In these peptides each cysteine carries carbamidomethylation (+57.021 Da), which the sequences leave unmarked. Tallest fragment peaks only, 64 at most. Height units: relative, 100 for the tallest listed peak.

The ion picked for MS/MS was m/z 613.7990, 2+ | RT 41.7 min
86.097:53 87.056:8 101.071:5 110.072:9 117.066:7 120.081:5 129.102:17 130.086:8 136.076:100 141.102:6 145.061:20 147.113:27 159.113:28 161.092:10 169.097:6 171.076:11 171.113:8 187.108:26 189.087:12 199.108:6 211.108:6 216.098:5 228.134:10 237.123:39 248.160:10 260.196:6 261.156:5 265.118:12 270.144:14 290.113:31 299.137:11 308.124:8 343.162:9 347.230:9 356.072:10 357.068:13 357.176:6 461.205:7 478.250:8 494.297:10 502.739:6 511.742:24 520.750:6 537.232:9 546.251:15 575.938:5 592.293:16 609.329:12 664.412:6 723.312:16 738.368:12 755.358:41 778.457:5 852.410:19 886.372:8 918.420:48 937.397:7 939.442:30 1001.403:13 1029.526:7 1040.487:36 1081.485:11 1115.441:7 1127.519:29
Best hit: VSTSNEDFSLK
Assignment confidence: confident
Theoretical neutral mass: 1225.5826 Da
Mass error: +0.7 ppm
Taxon: Homo sapiens
Measured neutral mass: 1225.583 Da
Residues whose order the peaks leave open: none
Marked peaks: 147.113 y1, 260.196 y2, 347.230 y3, 494.297 y4, 609.329 y5, 738.368 y6, 852.410 y7, 939.442 y8, 1040.487 y9, 520.750 y9^2, 1127.519 y10, 187.108 b2, 129.102 y1-H2O, 130.086 y1-NH3, 592.293 y5-NH3, 511.742 y9-H2O^2, 169.097 b2-H2O, 270.144 b3-H2O, 357.176 b4-H2O, 159.113 a2, 86.097 imm L/I, 87.056 imm N, 120.081 imm F

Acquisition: The specimen is from Homo sapiens. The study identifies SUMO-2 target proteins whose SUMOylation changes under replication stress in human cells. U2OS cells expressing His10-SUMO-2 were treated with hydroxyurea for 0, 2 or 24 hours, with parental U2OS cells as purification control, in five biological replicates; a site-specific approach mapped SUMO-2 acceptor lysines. Sample conditions: strain: U2OS; treatment: hydroxyurea; time: 2 h; extract: His10-SUMO-2 conjugate purification (denaturing). Peptides were generated by digestion with trypsin. Fragmentation was carried out by HCD.